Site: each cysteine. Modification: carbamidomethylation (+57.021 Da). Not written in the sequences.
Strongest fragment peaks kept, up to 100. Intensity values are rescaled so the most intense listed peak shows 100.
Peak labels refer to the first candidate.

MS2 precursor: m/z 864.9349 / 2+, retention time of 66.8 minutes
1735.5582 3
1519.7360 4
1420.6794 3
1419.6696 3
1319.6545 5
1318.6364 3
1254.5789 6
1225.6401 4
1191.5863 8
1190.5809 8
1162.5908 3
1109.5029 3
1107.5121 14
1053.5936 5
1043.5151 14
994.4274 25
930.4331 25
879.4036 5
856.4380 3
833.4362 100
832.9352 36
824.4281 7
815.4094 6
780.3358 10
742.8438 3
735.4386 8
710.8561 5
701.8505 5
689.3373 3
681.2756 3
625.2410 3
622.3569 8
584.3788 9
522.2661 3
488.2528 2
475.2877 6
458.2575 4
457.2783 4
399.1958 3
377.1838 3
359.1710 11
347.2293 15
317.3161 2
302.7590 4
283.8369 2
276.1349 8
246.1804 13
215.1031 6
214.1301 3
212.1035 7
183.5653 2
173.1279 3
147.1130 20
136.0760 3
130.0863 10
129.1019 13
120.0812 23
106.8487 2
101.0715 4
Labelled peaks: 833.4362 y7-NH3 | 832.9352 p-CH4SO++ | 930.4331 b8-CH4SO | 994.4274 b8 | 120.0812 imm. F | 147.1130 y1 | 347.2293 y3 | 1043.5151 b9-CH4SO | 1107.5121 b9 | 129.1019 y1-H2O | 246.1804 y2 | 359.1710 int FQT-H2O | 130.0863 y1-NH3 | 780.3358 b6 | 735.4386 y6 | 276.1349 int FQ | 1191.5863 b10-CH4SO 13C | 622.3569 y5 | 1190.5809 b10-CH4SO | 1254.5789 b10 | 475.2877 y4 | 215.1031 int VD | 815.4094 b7-CH4SO | 879.4036 b7 | 101.0715 imm. Q | 458.2575 y4-NH3 | 457.2783 y4-H2O | 377.1838 int FQT | 136.0760 imm. Y | 1318.6364 b11-CH4SO
Candidate: [+27.9949]-M[+15.9949]RYEGVVDIFQTVK, moderate
Precursor neutral mass: 1727.855 Da

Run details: The study's record names Mus musculus and Rattus norvegicus. Peptides were produced with trypsin as the protease.